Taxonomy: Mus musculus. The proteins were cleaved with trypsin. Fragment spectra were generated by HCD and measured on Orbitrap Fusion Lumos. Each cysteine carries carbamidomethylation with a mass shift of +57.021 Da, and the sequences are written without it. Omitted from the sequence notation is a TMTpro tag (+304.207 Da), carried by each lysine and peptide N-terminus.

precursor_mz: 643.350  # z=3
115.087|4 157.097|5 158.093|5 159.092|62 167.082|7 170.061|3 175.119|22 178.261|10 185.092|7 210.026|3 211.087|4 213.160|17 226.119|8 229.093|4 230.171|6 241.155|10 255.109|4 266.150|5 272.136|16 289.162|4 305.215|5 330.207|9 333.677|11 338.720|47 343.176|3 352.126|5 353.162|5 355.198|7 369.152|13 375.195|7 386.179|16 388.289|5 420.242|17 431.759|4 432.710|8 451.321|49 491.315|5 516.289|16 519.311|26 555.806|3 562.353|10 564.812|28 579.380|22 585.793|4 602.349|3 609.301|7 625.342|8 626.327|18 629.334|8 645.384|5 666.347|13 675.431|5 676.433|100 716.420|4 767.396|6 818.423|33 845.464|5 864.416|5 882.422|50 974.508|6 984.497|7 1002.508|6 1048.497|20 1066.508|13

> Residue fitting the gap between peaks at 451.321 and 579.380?
A residue mass of 128.059, that of glutamine (Q), matches the observed gap of 128.059.

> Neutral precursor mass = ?
Computed: 1927.028 Da. Method: (m/z − 1.00728) × 3.

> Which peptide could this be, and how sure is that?
* DVM[+15.9949]TDPSWPQK, 0.90

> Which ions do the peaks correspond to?
157.10 int(PS-CO) | 159.09 W immonium | 167.08 int(PS-H2O) | 185.09 int(PS) | 226.12 int(PQ) | 305.22 intact tag | 330.21 y3-NH3^2 | 338.72 y3^2 | 420.24 b1 | 431.76 y4^2 | 451.32 y1 | 491.32 a2 | 519.31 b2 | 562.35 y2-NH3 | 579.38 y2 | 602.35 b3-CH4SO | 666.35 b3 | 676.43 y3 | 767.40 b4 | 818.42 b5-CH4SO | 864.42 b5-H2O | 882.42 b5 | 1002.51 b7-CH4SO | 1048.50 b7-H2O | 1066.51 b7

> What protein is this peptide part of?
Collagen alpha-1(XV) chain (Col15a1, O35206), residues 1290 to 1300.

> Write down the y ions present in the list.
y1, y2, y3 and y4.

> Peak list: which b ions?
b1, b2, b3, b4, b5 and b7.

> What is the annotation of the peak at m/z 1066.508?
m/z 1066.508 is b7: the first 7 residues (DVMTDPS), charge 1+.